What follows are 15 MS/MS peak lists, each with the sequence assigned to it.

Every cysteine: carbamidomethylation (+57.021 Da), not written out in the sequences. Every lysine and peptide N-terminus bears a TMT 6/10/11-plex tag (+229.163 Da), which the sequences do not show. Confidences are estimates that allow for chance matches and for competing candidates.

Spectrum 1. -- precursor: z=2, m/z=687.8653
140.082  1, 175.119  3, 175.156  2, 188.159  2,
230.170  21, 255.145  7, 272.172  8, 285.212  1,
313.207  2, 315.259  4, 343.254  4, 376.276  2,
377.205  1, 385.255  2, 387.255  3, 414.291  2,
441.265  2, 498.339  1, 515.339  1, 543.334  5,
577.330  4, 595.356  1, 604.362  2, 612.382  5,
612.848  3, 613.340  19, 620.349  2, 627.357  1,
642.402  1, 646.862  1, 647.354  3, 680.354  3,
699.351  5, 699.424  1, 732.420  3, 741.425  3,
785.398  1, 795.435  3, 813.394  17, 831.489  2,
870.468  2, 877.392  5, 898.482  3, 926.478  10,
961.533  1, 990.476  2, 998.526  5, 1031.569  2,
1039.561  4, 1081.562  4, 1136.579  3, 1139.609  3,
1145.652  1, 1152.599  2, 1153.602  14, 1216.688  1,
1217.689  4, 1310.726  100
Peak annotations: y1 (175.119) | y2 (272.172) | y3 (385.255) | y4 (498.339) | y5 (612.382) | y6 (741.425) | y7 (870.468) | y8 (998.526) | b1 (377.205) | b5 (877.392) | b6 (990.476) | y2-NH3 (255.145) | y5-NH3 (595.356) | b2-CH4SO (441.265) | b4-CH4SO (699.351) | b5-CH4SO (813.394) | b6-CH4SO (926.478) | b7-CH4SO (1039.561) | tag ion (230.170)
Top candidate: M(ox)QEENIIPR
Certainty: 90%
Other contenders: n/a
Modifications: oxidation on M1
Molecular formula: C55[13C]4H100N15[15N]O19S
Mass error: -1.1 ppm

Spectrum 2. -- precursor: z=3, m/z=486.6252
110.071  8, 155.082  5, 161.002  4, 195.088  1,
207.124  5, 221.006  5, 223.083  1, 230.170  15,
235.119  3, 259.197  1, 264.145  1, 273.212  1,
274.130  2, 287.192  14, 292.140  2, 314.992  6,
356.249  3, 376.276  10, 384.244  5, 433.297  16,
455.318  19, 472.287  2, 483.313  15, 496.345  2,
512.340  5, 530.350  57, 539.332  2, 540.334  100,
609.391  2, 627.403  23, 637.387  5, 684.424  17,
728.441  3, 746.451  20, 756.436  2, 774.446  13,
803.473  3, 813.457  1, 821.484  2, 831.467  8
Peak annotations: y1 (376.276) | y2 (433.297) | y3 (530.350) | y4 (627.403) | y5 (684.424) | y6 (821.484) | b1 (287.192) | b2 (384.244) | b3 (483.313) | b4 (540.334) | b5 (637.387) | b6 (774.446) | b7 (831.467) | y3-H2O (512.340) | y4-H2O (609.391) | b6-H2O (756.436) | b7-H2O (813.457) | a1 (259.197) | a2 (356.249) | a3 (455.318) | a6 (746.451) | a7 (803.473) | internal GP (155.082) | internal HG (195.088) | internal PH-CO (207.124) | internal PH (235.119) | internal GPH (292.140) | imm H (110.071) | tag ion (230.170)
Top candidate: GPVGPHGPPGK
Certainty: 99%
Other contenders: n/a
Modifications: only the fixed ones
Molecular formula: C61[13C]8H110N16[15N]2O16
Mass error: -1.3 ppm

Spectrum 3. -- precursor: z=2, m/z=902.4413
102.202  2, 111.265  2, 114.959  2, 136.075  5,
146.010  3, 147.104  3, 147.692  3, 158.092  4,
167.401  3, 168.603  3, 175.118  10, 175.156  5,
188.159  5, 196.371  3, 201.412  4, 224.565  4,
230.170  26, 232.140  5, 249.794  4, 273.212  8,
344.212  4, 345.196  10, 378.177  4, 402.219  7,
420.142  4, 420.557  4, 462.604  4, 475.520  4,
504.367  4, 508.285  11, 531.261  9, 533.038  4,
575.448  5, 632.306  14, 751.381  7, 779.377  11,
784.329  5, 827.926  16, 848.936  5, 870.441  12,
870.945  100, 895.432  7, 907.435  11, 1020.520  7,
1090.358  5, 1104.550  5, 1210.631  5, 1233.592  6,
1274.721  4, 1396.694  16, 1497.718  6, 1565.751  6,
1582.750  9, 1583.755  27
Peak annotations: y1 (175.118) | y2 (232.140) | y4 (508.285) | b1 (345.196) | b2 (402.219) | b3 (531.261) | b4 (632.306) | b5 (779.377) | b6 (907.435) | b7 (1020.520) | y1-NH3 (158.092) | y3-NH3 (378.177) | a5 (751.381) | precursor-CH4SO++ (870.441) | imm Y (136.075) | tag ion (230.170)
Top candidate: DGETFQLM(ox)ELYGR
Certainty: 99%
Other contenders: n/a
Modifications: oxidation on M8
Molecular formula: C76[13C]4H123N18[15N]O26S
Mass error: -1.7 ppm

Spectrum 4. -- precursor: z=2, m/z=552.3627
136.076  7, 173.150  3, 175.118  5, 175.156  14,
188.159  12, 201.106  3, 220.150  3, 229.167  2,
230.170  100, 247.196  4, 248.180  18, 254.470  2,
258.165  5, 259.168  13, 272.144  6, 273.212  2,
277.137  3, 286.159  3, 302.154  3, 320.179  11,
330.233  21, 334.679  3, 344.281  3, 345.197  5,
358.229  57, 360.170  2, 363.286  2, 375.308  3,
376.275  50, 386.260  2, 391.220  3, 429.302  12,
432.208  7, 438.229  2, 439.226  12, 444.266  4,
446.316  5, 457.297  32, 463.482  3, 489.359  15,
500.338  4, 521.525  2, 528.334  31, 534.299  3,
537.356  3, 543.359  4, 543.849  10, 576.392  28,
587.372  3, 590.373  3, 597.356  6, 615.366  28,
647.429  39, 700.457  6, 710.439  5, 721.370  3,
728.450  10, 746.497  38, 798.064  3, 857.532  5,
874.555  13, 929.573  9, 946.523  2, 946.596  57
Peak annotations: y1 (376.275) | y2 (489.359) | y3 (576.392) | y4 (647.429) | y5 (746.497) | b2 (358.229) | b3 (457.297) | b4 (528.334) | b5 (615.366) | b6 (728.450) | b5-H2O (597.356) | b6-H2O (710.439) | a1 (273.212) | a2 (330.233) | a3 (429.302) | a4 (500.338) | a5 (587.372) | a6 (700.457) | precursor-H2O++ (543.359) | precursor-NH3++ (543.849) | tag ion (230.170)
Top candidate: AGVASLK
Certainty: 90%
Other contenders: n/a
Modifications: only the fixed ones
Molecular formula: C44[13C]8H92N10[15N]2O13
Mass error: -0.7 ppm

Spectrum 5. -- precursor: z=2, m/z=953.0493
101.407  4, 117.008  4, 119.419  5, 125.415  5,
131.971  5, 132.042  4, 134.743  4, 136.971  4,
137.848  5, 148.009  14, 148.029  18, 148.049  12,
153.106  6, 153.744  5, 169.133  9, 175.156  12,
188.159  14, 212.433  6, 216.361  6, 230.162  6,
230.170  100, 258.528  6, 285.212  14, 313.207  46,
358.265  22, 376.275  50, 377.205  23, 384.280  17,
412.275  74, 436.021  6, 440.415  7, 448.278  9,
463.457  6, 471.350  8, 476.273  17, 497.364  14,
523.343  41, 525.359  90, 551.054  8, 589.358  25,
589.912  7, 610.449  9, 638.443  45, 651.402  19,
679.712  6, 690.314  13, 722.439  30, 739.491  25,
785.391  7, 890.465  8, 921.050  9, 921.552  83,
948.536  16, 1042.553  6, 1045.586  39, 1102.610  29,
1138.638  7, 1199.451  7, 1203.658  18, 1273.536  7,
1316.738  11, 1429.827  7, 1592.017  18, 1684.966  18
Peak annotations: y1 (376.275) | y2 (523.343) | y3 (651.402) | y4 (722.439) | y6 (948.536) | y7 (1045.586) | y8 (1102.610) | y9 (1203.658) | y10 (1316.738) | y11 (1429.827) | b1 (377.205) | b2 (476.273) | b3 (589.358) | y1-H2O (358.265) | b2-CH4SO (412.275) | b3-CH4SO (525.359) | b4-CH4SO (638.443) | b5-CH4SO (739.491) | a2 (448.278) | precursor-CH4SO++ (921.050) | tag ion (230.170)
Top candidate: M(ox)VIITGPPEAQFK
Certainty: 99%
Other contenders: n/a
Modifications: oxidation on M1
Molecular formula: C82[13C]8H147N17[15N]2O23S
Mass error: -0.3 ppm

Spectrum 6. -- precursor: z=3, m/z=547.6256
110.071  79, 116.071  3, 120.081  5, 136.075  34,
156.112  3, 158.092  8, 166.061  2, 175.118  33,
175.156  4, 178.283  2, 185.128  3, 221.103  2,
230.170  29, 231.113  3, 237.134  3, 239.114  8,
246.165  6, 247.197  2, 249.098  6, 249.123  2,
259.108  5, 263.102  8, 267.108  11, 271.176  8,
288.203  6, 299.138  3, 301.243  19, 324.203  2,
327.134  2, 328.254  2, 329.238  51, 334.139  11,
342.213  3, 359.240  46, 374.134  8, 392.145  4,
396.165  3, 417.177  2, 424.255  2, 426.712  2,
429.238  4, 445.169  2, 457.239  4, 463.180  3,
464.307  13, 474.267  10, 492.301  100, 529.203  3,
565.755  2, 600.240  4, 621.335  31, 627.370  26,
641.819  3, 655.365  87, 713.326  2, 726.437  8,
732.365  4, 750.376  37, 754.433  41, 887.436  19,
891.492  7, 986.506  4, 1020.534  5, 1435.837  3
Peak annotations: y1 (175.118) | y2 (288.203) | y3 (359.240) | y4 (474.267) | y5 (621.335) | y6 (750.376) | y7 (887.436) | y8 (986.506) | b1 (329.238) | b2 (492.301) | b3 (655.365) | b4 (754.433) | b5 (891.492) | b6 (1020.534) | b8++ (641.819) | y1-NH3 (158.092) | y2-NH3 (271.176) | y3-NH3 (342.213) | y4-NH3 (457.239) | y6-H2O (732.365) | a1 (301.243) | a2 (464.307) | a3 (627.370) | a4 (726.437) | internal AL (185.128) | internal VH (237.134) | internal HE-CO (239.114) | internal HE-H2O (249.098) | internal FD (263.102) | internal HE (267.108) | internal YY-CO (299.138) | internal YY (327.134) | internal FDA (334.139) | internal EFD-H2O (374.134) | internal EFD (392.145) | internal EFDA (463.180) | internal HEFD (529.203) | imm H (110.071) | imm F (120.081) | imm Y (136.075) | tag ion (230.170)
Top candidate: VYYVHEFDALR
Certainty: 99%
Other contenders: n/a
Modifications: only the fixed ones
Molecular formula: C75[13C]4H114N17[15N]O20
Mass error: -0.7 ppm

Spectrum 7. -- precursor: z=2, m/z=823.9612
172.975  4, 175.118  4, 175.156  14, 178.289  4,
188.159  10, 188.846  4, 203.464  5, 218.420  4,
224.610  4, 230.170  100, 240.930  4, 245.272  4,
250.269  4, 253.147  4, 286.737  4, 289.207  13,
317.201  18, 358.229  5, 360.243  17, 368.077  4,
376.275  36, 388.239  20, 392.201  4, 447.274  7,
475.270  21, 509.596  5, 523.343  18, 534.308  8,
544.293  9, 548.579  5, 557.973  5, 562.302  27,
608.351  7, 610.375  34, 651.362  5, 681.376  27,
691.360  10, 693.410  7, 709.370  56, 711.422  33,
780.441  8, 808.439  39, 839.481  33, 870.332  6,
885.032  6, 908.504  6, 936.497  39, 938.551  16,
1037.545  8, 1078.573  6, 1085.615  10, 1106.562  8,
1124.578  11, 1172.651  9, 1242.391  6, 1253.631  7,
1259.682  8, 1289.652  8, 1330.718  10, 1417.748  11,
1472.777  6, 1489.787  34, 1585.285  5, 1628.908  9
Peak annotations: y1 (376.275) | y2 (523.343) | y3 (610.375) | y4 (711.422) | y5 (839.481) | y6 (938.551) | y7 (1085.615) | y8 (1172.651) | y9 (1259.682) | y10 (1330.718) | b1 (317.201) | b2 (388.239) | b3 (475.270) | b4 (562.302) | b5 (709.370) | b6 (808.439) | b7 (936.497) | b8 (1037.545) | b9 (1124.578) | y4-H2O (693.410) | y7-H2O++ (534.308) | b4-H2O (544.293) | b5-H2O (691.360) | b9-H2O (1106.562) | b10-H2O (1253.631) | a1 (289.207) | a2 (360.243) | a3 (447.274) | a5 (681.376) | a6 (780.441) | a7 (908.504) | tag ion (230.170)
Top candidate: SASSFVQTSFK
Certainty: 99%
Other contenders: n/a
Modifications: only the fixed ones
Molecular formula: C69[13C]8H121N15[15N]2O22
Mass error: -0.2 ppm

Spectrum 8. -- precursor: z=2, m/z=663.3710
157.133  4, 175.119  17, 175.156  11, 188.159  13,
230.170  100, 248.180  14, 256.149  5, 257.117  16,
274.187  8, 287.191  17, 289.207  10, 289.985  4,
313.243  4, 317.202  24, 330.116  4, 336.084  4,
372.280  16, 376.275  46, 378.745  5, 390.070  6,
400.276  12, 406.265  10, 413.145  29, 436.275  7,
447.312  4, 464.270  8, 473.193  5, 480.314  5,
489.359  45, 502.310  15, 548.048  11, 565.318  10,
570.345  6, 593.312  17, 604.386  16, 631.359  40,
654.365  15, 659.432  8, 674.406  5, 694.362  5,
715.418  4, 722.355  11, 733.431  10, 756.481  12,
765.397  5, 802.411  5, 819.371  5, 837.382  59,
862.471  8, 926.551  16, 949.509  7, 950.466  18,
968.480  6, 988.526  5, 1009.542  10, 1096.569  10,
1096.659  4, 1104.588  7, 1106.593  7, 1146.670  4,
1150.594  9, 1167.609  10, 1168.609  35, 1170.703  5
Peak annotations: y1 (376.275) | y2 (489.359) | y3 (604.386) | y4 (733.431) | y5 (862.471) | y6 (1009.542) | b1 (317.202) | b2 (464.270) | b3 (593.312) | b4 (722.355) | b5 (837.382) | b6 (950.466) | y4-H2O (715.418) | b5-H2O (819.371) | a1 (289.207) | a2 (436.275) | a3 (565.318) | a4 (694.362) | precursor-H2O++ (654.365) | tag ion (230.170)
Top candidate: SFEEDLK
Certainty: 99%
Other contenders: n/a
Modifications: only the fixed ones
Molecular formula: C54[13C]8H98N10[15N]2O19
Mass error: -0.4 ppm

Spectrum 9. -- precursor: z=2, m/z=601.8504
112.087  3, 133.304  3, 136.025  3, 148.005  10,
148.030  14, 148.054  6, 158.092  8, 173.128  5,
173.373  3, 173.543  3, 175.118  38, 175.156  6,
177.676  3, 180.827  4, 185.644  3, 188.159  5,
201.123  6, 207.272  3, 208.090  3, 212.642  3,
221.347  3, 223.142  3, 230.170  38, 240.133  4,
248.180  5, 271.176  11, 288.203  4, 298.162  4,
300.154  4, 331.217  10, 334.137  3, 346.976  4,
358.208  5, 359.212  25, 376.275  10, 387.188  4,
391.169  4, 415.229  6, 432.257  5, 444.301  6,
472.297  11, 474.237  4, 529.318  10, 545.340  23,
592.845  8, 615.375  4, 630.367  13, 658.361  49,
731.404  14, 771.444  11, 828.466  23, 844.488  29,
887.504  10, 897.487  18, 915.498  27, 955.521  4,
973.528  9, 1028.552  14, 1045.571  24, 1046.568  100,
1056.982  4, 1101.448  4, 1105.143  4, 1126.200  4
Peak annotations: y1 (175.118) | y2 (288.203) | y4 (432.257) | y5 (545.340) | y7 (731.404) | y8 (844.488) | b1 (359.212) | b2 (472.297) | b3 (529.318) | b4 (658.361) | b5 (771.444) | b6 (828.466) | b7 (915.498) | y1-NH3 (158.092) | y2-NH3 (271.176) | y3-NH3 (358.208) | y4-NH3 (415.229) | b7-H2O (897.487) | a1 (331.217) | a2 (444.301) | a4 (630.367) | a7 (887.504) | precursor-H2O++ (592.845) | internal SL-CO (173.128) | internal SL (201.123) | internal LGE (300.154) | internal ELGS (387.188) | imm R-NH3 (112.087) | tag ion (230.170)
Top candidate: ELGELGSLR
Certainty: 99%
Other contenders: n/a
Modifications: only the fixed ones
Molecular formula: C49[13C]4H92N13[15N]O17
Mass error: -0.6 ppm

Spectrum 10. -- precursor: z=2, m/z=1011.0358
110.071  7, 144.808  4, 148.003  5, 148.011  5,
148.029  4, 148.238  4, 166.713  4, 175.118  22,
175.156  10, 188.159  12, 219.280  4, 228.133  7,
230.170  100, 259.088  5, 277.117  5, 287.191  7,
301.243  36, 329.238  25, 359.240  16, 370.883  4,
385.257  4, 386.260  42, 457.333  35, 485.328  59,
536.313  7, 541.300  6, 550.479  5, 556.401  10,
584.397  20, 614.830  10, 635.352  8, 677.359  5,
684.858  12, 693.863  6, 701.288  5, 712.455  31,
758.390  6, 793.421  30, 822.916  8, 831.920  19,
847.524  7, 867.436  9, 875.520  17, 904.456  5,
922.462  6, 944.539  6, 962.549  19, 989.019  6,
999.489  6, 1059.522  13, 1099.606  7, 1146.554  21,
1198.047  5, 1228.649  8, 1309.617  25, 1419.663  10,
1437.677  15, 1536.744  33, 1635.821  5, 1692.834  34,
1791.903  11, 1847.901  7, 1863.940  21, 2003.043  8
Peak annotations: y1 (175.118) | y3 (359.240) | y5 (635.352) | y7 (793.421) | y8 (922.462) | y9 (1059.522) | y10 (1146.554) | y11 (1309.617) | y12 (1437.677) | y13 (1536.744) | y14 (1635.821) | y15 (1692.834) | b1 (329.238) | b2 (386.260) | b3 (485.328) | b4 (584.397) | b5 (712.455) | b6 (875.520) | b7 (962.549) | b8 (1099.606) | b9 (1228.649) | b9++ (614.830) | b11++ (693.863) | b13++ (831.920) | b14++ (867.436) | y8-H2O (904.456) | y12-H2O (1419.663) | b7-H2O (944.539) | b8-H2O++ (541.300) | b11-H2O++ (684.858) | b12-H2O++ (758.390) | b13-H2O++ (822.916) | a1 (301.243) | a3 (457.333) | a4 (556.401) | a6 (847.524) | internal VQ (228.133) | internal FE (277.117) | imm H (110.071) | tag ion (230.170)
Top candidate: VGVVQYSHEGTFEAIR
Certainty: 99%
Other contenders: n/a
Modifications: only the fixed ones
Molecular formula: C88[13C]4H142N23[15N]O27
Mass error: -0.5 ppm

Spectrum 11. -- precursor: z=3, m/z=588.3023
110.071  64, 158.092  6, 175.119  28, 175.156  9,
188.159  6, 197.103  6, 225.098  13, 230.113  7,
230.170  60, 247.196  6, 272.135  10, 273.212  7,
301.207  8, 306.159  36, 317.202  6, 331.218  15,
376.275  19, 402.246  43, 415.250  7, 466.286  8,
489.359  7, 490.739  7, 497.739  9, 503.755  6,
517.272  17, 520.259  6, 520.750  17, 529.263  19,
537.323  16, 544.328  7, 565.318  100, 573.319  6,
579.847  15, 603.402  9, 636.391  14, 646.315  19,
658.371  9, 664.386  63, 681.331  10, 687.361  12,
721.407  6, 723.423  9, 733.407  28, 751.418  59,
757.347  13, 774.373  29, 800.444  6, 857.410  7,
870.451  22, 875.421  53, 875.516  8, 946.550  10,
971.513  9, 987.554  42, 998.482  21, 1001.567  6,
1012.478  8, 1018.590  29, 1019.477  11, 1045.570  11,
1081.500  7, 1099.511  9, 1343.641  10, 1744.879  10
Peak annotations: y1 (175.119) | y3 (402.246) | y4 (517.272) | y5 (646.315) | y6 (774.373) | y7 (875.421) | y8 (1012.478) | y9 (1099.511) | b1 (331.218) | b3 (565.318) | b4 (664.386) | b5 (751.418) | b10++ (681.331) | y1-NH3 (158.092) | y2-NH3 (272.135) | y6-NH3 (757.347) | y7-H2O (857.410) | y8-H2O++ (497.739) | y9-H2O (1081.500) | b5-H2O (733.407) | b7-H2O (971.513) | b10-H2O (1343.641) | a2 (466.286) | a3 (537.323) | a4 (636.391) | a5 (723.423) | internal SH-CO (197.103) | internal SH (225.098) | internal TQ (230.113) | imm H (110.071) | tag ion (230.170)
Top candidate: TYAVSHTQEDLNR
Certainty: 99%
Other contenders: n/a
Modifications: only the fixed ones
Molecular formula: C72[13C]4H120N21[15N]O26
Mass error: +0.1 ppm

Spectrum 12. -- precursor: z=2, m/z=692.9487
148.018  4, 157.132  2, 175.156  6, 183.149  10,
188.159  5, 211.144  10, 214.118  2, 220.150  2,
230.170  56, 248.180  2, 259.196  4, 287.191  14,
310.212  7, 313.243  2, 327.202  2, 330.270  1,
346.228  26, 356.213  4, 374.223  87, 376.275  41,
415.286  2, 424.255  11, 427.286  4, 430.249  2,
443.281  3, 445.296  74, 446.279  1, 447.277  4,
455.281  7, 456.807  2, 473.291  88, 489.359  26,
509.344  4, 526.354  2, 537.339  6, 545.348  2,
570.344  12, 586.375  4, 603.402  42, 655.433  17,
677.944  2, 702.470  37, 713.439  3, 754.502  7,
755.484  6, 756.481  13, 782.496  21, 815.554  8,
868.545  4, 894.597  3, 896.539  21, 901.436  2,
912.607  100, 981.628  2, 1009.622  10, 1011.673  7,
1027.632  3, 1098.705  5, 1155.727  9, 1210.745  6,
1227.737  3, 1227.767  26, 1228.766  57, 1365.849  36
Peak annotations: y1 (376.275) | y2 (489.359) | y3 (603.402) | y4 (702.470) | y5 (815.554) | y6 (912.607) | y6++ (456.807) | y7 (1011.673) | y8 (1098.705) | b1 (287.191) | b2 (374.223) | b3 (473.291) | b4 (570.344) | b6 (782.496) | b7 (896.539) | b8 (1009.622) | y3-NH3 (586.375) | b2-H2O (356.213) | b3-H2O (455.281) | a1 (259.196) | a2 (346.228) | a3 (445.296) | a6 (754.502) | a7 (868.545) | a8 (981.628) | internal PI-CO (183.149) | internal PI (211.144) | internal VN (214.118) | internal VPI (310.212) | internal IVN (327.202) | internal PIVN (424.255) | internal PIVNL (537.339) | tag ion (230.170)
Top candidate: GSVPIVNLK
Certainty: 99%
Other contenders: n/a
Modifications: only the fixed ones
Molecular formula: C58[13C]8H115N13[15N]2O16
Mass error: -1.9 ppm

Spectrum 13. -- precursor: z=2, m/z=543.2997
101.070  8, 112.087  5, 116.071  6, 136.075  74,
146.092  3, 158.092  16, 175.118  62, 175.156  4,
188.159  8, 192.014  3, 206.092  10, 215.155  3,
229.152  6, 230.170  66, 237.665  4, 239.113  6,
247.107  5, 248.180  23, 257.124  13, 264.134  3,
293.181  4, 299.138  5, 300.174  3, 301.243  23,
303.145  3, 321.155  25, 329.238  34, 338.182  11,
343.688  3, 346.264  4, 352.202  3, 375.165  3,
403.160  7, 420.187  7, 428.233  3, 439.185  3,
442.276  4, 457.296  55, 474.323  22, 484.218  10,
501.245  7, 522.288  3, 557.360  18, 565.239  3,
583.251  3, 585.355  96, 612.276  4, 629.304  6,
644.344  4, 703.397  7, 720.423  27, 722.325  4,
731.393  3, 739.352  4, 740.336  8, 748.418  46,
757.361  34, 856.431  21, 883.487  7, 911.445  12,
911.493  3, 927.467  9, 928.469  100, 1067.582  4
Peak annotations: y1 (175.118) | y2 (338.182) | y3 (501.245) | y4 (629.304) | b3 (457.296) | b4 (585.355) | b5 (748.418) | y1-NH3 (158.092) | y2-NH3 (321.155) | y3-NH3 (484.218) | y4-NH3 (612.276) | b5-NH3 (731.393) | a4 (557.360) | a5 (720.423) | imm Q (101.070) | imm R-NH3 (112.087) | imm Y (136.075) | tag ion (230.170)
Top candidate: GGLQYYR
Certainty: 85%
Other contenders: n/a
Modifications: only the fixed ones
Molecular formula: C47[13C]4H77N12[15N]O13
Mass error: -1.8 ppm

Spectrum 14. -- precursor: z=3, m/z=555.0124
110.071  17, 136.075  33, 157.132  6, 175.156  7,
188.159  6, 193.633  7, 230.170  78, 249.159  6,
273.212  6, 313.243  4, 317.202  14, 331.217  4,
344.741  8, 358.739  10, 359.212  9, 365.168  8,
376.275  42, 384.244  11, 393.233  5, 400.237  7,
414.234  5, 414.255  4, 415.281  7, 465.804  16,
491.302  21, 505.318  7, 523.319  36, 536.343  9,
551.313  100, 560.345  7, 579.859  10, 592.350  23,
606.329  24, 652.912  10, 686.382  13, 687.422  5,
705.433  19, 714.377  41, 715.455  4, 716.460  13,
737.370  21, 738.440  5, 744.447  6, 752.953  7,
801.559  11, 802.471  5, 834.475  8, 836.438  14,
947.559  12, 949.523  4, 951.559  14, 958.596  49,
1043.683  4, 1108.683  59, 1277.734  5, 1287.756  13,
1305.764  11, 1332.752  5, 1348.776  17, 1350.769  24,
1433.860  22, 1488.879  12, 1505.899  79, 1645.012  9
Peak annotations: y1 (376.275) | y2 (505.318) | y3 (592.350) | y4 (705.433) | y5 (834.475) | y6 (947.559) | y7++ (652.912) | b1 (359.212) | b2++ (358.739) | b3++ (415.281) | b4 (958.596) | b5++ (536.343) | b6++ (579.859) | b7 (1287.756) | y4-H2O (687.422) | a1 (331.217) | a3 (801.559) | tag ion (230.170)
Top candidate: EKLELSEK
Certainty: 99%
Other contenders: n/a
Modifications: only the fixed ones
Molecular formula: C66[13C]12H134N13[15N]3O22
Mass error: -1.1 ppm

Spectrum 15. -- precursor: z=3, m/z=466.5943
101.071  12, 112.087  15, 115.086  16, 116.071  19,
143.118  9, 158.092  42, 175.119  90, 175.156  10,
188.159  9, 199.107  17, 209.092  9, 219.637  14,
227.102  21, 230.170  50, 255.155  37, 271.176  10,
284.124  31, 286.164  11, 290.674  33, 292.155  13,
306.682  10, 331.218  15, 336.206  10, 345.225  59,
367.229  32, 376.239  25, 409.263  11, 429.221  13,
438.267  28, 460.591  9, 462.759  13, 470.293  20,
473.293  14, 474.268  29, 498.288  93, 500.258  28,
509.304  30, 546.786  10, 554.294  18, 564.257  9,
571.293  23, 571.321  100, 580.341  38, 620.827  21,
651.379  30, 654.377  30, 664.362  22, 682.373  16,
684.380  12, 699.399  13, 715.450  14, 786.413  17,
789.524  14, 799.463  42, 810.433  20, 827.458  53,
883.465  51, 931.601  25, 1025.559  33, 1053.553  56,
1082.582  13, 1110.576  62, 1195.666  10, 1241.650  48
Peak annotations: y1 (175.119) | y3 (345.225) | y4 (474.268) | y5 (571.321) | y5++ (286.164) | y7 (786.413) | y8 (883.465) | b4 (699.399) | b5 (827.458) | b6++ (462.759) | b7 (1053.553) | b8 (1110.576) | y1-NH3 (158.092) | y2-NH3 (271.176) | y5-NH3 (554.294) | b2-NH3 (498.288) | b4-NH3 (682.373) | b5-NH3 (810.433) | b8-H2O++ (546.786) | a1 (331.218) | a5 (799.463) | a7 (1025.559) | a8 (1082.582) | precursor-H2O+++ (460.591) | internal PE-CO (199.107) | internal PE-H2O (209.092) | internal PE (227.102) | internal PEG (284.124) | imm Q (101.071) | imm R-NH3 (112.087) | tag ion (230.170)
Top candidate: ERPSQPEGLR
Certainty: 99%
Other contenders: n/a
Modifications: only the fixed ones
Molecular formula: C56[13C]4H101N18[15N]O19
Mass error: -1.1 ppm

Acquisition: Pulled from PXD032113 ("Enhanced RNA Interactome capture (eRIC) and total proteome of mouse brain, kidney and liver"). The sample was prepared from Mus musculus. Organ cryosections UV-crosslinked (254 nm) or not, lysed, poly(A) RNPs captured on LNA2.T beads and RNase-eluted; SP3 digestion, TMT10plex labelling, high-pH fractionation; nano-LC C18 on Orbitrap Fusion Lumos, positive DDA. Proteins were proteolysed with trypsin. Source instrument: Orbitrap Fusion Lumos.